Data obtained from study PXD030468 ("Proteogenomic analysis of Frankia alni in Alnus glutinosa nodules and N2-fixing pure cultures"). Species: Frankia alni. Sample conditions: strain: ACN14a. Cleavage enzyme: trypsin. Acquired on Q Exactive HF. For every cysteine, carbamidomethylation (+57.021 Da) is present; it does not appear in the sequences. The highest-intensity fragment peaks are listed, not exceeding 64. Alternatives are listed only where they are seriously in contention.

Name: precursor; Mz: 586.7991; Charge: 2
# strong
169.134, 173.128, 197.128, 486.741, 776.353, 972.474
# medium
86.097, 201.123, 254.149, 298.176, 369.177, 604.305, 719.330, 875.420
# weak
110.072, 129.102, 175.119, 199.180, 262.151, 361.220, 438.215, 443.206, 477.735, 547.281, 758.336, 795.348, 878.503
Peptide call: SLPVGDGGEVSR, 0.99
Chemical formula: C48H81N15O19
Calculated monoisotopic mass: 1171.5833 Da
Error: +0.3 ppm
Explained intensity: 97%
Bonds covered: 9 of 11
Measured neutral mass: 1171.584 Da
Order taken from the database: S1-L2, G8-E9
Fragment annotation: 175.119 y1; 262.151 y2; 361.220 y3; 547.281 y5; 604.305 y6; 719.330 y7; 776.353 y8; 875.420 y9; 438.215 y9(2+); 972.474 y10; 486.741 y10(2+); 201.123 b2; 298.176 b3; 758.336 y8-H2O; 477.735 y10-H2O(2+); 173.128 a2; 169.134 internal-PV-CO; 197.128 internal-PV; 254.149 internal-PVG; 369.177 internal-PVGD; 86.097 immonium L/I